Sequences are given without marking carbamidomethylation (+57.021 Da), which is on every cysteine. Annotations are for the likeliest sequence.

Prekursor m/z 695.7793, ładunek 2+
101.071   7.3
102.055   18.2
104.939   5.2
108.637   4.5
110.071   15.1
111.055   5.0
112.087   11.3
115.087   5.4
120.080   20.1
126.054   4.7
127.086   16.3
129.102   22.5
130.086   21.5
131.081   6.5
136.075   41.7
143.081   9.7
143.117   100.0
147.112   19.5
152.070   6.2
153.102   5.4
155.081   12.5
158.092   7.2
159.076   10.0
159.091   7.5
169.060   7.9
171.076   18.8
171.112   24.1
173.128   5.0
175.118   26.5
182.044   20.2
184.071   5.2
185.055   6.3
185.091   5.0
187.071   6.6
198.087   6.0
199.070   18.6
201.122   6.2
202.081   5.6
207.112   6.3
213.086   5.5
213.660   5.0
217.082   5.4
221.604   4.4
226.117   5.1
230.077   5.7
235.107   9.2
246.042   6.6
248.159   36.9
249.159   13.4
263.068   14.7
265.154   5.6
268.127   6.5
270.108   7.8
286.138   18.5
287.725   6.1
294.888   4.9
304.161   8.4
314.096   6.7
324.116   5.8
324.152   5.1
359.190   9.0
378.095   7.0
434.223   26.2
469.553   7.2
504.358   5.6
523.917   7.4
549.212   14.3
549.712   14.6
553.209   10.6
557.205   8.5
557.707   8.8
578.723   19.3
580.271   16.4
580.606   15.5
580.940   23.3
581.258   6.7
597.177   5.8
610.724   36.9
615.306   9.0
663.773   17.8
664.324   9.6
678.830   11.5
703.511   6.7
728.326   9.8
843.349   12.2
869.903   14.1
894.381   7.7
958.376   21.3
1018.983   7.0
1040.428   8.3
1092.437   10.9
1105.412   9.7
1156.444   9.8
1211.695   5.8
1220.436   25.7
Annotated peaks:
147.112 → y1 +K
248.159 → y2 +T
434.223 → y4 +GE
581.258 → y5 +M[+15.9949]
728.326 → y6 +F
843.349 → y7 +D
958.376 → y8 +D
1105.412 → y9 +M[+15.9949]
553.209 → y9^2+
1220.436 → y10 +D
610.724 → y10^2+
171.112 → b2 +GI
286.138 → b3 +D
129.102 → y1-H2O
130.086 → y1-NH3
359.190 → y3-H2O
664.324 → y6-CH4SO
894.381 → y8-CH4SO
1156.444 → y10-CH4SO
578.723 → y10-CH4SO^2+
153.102 → b2-H2O
268.127 → b3-H2O
143.117 → a2
663.773 → prec-CH4SO^2+
378.095 → int(DM[+15.9949]D)
102.055 → imm. E
120.080 → imm. F
What it could be: {"GIDM[+15.9949]DDFM[+15.9949]GETK": 0.99}
Mods: oxidation on M4 and oxidation on M8
Chemical formula: C56H87N13O24S2
Calculated monoisotopic mass: 1389.5428 Da
Mass error: +0.9 ppm
Explained intensity: 45%
Source protein: Bm6061 (bma-ttr-5.3, A0A0J9Y7E7)
Residues: 55-66
Protein's organism: Brugia malayi
Measured neutral mass: 1389.544 Da

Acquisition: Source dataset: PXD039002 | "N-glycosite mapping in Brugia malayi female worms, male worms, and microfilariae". This one is from Brugia malayi. Sample details: material: whole worms; time: adult male; treatment: PNGase F deglycosylation in 18O water; extract: total tryptic peptides (no enrichment). Enzymatic digestion was performed using trypsin. Measurements were performed with Q Exactive as the instrument.